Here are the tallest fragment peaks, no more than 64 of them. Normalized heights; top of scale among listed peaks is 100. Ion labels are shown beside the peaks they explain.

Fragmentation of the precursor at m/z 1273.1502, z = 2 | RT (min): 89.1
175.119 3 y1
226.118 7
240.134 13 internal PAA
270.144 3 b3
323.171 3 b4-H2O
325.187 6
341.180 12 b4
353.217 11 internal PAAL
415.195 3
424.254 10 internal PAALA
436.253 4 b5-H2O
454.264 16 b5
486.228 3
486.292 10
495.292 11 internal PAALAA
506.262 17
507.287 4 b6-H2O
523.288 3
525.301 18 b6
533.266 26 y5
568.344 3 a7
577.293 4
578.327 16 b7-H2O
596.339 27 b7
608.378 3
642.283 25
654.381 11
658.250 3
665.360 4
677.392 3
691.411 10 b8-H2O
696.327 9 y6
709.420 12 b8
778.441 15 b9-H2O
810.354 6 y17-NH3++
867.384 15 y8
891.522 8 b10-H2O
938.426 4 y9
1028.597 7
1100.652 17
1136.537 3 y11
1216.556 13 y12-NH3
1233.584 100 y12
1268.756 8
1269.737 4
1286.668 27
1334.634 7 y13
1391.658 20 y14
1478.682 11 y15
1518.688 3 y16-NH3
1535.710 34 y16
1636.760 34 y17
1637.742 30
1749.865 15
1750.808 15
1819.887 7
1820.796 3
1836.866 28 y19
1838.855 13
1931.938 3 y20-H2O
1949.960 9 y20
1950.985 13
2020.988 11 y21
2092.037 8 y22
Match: TPAALAALSLTGSGTPPTAGNYPSSSR
ID confidence: 0.99
PTMs: none
Elemental formula: C109H177N31O39
Calculated monoisotopic mass: 2544.2820 Da
Explained intensity: 67%
Backbone bonds with an ion: 18 of 26
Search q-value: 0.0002
Observed mass: 2544.286 Da

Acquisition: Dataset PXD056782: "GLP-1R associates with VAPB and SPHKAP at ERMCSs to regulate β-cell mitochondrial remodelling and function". The sample derives from Rattus norvegicus. The study asks how the activated GLP-1 receptor in pancreatic beta cells links to mitochondrial remodelling. Anti-FLAG co-immunoprecipitates from rat INS-1 832/3 cells stably expressing SNAP/FLAG-tagged human GLP-1R were analysed by label-free LC-MS/MS to define receptor interactors under vehicle versus brief agonist stimulation. Conditions of this sample: material: beta cell line (insulinoma cells); extract: anti-FLAG co-immunoprecipitate, on-bead tryptic digest. enzyme=trypsin. Instrument used: Q Exactive. Fragmentation used: HCD.